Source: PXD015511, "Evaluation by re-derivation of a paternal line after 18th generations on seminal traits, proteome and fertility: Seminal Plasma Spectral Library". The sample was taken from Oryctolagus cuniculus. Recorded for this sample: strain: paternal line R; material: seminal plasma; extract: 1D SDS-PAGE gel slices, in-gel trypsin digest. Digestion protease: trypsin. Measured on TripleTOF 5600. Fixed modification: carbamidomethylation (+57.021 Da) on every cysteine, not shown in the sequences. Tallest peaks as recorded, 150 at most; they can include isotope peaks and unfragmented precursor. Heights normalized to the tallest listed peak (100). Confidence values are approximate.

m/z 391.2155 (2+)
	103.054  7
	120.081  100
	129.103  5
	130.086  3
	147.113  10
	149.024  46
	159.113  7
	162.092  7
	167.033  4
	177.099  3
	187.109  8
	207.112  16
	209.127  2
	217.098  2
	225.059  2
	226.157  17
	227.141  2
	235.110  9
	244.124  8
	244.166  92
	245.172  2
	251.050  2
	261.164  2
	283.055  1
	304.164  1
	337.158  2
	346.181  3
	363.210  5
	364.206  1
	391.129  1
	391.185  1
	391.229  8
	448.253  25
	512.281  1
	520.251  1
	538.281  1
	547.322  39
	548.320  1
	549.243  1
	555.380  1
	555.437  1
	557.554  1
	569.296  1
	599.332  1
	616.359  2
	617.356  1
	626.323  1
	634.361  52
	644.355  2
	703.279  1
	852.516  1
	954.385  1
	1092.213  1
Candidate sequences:
1. FSVGFPK (probable)
Formula: C39H56N8O9
Theoretical neutral mass: 780.4170 Da
Precursor mass error: -0.7 ppm
Explained intensity: 77%
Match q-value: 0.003
Measured neutral mass: 780.416 Da
Stretches of unproven order: G4-F5
Fragment annotation:
147.113 → y1
244.166 → y2
448.253 → y4
547.322 → y5
634.361 → y6
235.110 → b2
129.103 → y1-H2O
130.086 → y1-NH3
226.157 → y2-H2O
227.141 → y2-NH3
217.098 → b2-H2O
520.251 → b5-H2O
207.112 → a2
159.113 → internal SV-CO
187.109 → internal SV
304.164 → internal VGF
120.081 → immonium F
245.172 → y2 isotope
548.320 → y5 isotope